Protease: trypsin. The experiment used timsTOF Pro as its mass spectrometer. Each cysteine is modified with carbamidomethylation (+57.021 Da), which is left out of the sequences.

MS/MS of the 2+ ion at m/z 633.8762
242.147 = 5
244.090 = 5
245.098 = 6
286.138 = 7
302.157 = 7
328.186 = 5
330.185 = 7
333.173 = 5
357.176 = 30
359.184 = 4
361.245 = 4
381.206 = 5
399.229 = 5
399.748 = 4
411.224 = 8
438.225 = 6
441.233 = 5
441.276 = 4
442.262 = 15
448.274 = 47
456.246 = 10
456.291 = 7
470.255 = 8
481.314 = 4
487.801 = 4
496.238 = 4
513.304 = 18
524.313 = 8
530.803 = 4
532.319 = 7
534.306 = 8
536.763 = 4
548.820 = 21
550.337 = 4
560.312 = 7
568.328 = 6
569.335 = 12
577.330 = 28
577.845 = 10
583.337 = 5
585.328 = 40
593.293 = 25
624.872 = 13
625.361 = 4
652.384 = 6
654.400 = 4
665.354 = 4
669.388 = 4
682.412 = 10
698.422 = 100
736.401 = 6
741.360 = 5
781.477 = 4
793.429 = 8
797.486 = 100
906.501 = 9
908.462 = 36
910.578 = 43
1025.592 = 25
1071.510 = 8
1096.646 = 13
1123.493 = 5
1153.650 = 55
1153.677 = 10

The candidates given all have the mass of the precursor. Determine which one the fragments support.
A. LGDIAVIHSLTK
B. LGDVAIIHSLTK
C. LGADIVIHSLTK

Chosen: C (LGADIVIHSLTK). The number of matched b and y ions is 15 for A, 13 for B and 18 for C.

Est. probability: 99%
Interpreted peaks:
  242.147 b3
  244.090 int GAD
  328.186 int DIV
  357.176 b4
  361.245 y3
  442.262 a5
  448.274 y4
  470.255 b5
  513.304 y9++
  548.820 y10++
  568.328 y11-H2O++
  569.335 b6
  577.330 y11++
  585.328 y5
  624.872 prec-H2O++
  625.361 prec-NH3++
  682.412 b7
  698.422 y6
  797.486 y7
  906.501 b9
  910.578 y8
  1025.592 y9
  1096.646 y10
  1153.650 y11